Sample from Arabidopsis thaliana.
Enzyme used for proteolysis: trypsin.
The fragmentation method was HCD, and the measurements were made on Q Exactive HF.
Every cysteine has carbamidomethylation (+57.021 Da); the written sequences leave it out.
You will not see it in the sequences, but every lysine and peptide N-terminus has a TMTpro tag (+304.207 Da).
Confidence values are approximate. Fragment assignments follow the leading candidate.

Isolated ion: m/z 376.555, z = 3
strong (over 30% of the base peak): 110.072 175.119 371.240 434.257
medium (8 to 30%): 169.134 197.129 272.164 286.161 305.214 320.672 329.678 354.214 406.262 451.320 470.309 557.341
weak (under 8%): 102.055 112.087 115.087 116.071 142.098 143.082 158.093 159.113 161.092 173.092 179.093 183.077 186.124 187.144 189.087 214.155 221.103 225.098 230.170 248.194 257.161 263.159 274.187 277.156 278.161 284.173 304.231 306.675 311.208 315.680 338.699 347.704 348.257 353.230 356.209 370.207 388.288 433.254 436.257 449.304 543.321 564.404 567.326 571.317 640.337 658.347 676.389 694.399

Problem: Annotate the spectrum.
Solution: 175.119 y1, 274.187 y2, 371.240 y3, 186.124 y3++, 470.309 y4, 557.341 y5, 694.399 y6, 347.704 y6++, 434.257 b1, 571.317 b2, 286.161 b2++, 658.347 b3, 329.678 b3++, 158.093 y1-NH3, 257.161 y2-NH3, 353.230 y3-H2O, 354.214 y3-NH3, 676.389 y6-H2O, 338.699 y6-H2O++, 277.156 b2-H2O++, 640.337 b3-H2O, 320.672 b3-H2O++, 370.207 b4-H2O++, 406.262 a1, 543.321 a2, 169.134 int VP-CO, 197.129 int VP, 225.098 int HS, 102.055 immonium E, 110.072 immonium H, 112.087 immonium R-NH3, 305.214 tag ion

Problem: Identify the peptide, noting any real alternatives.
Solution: EHSVPVR, 99%

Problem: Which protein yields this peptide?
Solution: Hydroxymethylglutaryl-CoA lyase, mitochondrial (HMGCL, O81027), residues 294 to 300 (other genes whose proteins hold it: 5).

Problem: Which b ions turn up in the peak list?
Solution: b1, b2 and b3.

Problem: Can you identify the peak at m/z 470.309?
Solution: At m/z 470.309 the ion is y4, which denotes the last 4 residues (VPVR), charge 1+.

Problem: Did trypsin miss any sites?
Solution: No, none.